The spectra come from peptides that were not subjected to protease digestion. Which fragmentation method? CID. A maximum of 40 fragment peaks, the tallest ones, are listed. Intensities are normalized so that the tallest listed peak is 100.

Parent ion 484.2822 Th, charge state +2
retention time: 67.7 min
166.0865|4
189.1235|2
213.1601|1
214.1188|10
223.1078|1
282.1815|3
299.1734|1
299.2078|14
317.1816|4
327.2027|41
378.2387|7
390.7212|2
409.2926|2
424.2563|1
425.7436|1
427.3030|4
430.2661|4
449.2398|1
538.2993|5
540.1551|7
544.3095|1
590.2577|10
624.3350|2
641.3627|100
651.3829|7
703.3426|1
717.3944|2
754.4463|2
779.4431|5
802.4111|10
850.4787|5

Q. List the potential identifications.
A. GGVLPNIQAV (very strong)

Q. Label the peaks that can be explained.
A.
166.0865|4 n/a
189.1235|2 y2
213.1601|1 VL internal
214.1188|10 b3
223.1078|1 n/a
282.1815|3 n/a
299.1734|1 y3-H2O
299.2078|14 a4
317.1816|4 y3
327.2027|41 b4
378.2387|7 n/a
390.7212|2 n/a
409.2926|2 n/a
424.2563|1 b5
425.7436|1 n/a
427.3030|4 n/a
430.2661|4 y4
449.2398|1 n/a
538.2993|5 b6
540.1551|7 n/a
544.3095|1 y5
590.2577|10 n/a
624.3350|2 y6-NH3
641.3627|100 y6
651.3829|7 b7
703.3426|1 n/a
717.3944|2 n/a
754.4463|2 y7
779.4431|5 b8
802.4111|10 n/a
850.4787|5 b9

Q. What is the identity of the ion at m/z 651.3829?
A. That's b7 at m/z 651.3829, in other words the first 7 residues (GGVLPNI), charge 1+.